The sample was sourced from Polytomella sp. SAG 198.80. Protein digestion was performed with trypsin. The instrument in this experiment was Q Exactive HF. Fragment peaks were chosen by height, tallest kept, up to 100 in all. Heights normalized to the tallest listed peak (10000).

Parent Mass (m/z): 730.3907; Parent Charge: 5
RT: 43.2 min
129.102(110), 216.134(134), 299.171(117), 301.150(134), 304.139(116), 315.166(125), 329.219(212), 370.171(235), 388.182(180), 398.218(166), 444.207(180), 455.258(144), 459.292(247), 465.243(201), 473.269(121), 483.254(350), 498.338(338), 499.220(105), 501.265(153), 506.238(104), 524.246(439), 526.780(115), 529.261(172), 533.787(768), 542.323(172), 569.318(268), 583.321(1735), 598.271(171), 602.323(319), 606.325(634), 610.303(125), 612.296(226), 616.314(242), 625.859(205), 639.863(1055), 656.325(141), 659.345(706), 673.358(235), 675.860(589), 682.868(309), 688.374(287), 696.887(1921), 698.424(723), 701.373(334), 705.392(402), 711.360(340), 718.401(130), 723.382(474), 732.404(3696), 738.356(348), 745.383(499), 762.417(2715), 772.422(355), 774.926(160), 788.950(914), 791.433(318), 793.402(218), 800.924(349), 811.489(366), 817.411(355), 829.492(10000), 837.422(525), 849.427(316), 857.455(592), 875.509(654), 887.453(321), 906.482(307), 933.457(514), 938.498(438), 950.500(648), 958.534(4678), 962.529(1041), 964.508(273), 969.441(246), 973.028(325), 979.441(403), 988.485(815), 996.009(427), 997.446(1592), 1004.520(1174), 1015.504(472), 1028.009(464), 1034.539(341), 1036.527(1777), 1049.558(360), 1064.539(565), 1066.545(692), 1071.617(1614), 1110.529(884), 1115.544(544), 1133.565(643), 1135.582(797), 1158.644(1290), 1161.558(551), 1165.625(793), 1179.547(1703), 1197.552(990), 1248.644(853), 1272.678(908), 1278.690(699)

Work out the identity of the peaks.
ion	m/z
y1-H2O+	129.10
b2+	216.13
int. INA	299.17
b3+	329.22
int. QVIN	455.26
y4+	459.29
int. PTSTH	524.25
b9++	533.79
b10++	583.32
y5+	606.33
b11++	639.86
y6-NH3+	688.37
b12++	696.89
y6+	705.39
b13++	732.40
int. PEHVFQ	738.36
y7-NH3+	745.38
y7+	762.42
b14++	788.95
b7+	791.43
y8+	875.51
b8+	938.50
y9+	962.53
b18-H2O++	973.03
y19-NH3++	1028.01
y19++	1036.53
b9-NH3+	1049.56
b10+	1165.63

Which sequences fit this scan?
{"SKIPEHVFQVINALPTSTHPM(+15.99)TQLSIGVM(+15.99)ALQK": "99%"}
Probable second peptide in the scan: SVNSLEPSFPILR (2+, m/z 729.90): b3+ 301.15, b4+ 388.18, y4+ 498.34, b5+ 501.27, y7+ 829.49, y8+ 958.53, y9+ 1071.62, y10+ 1158.64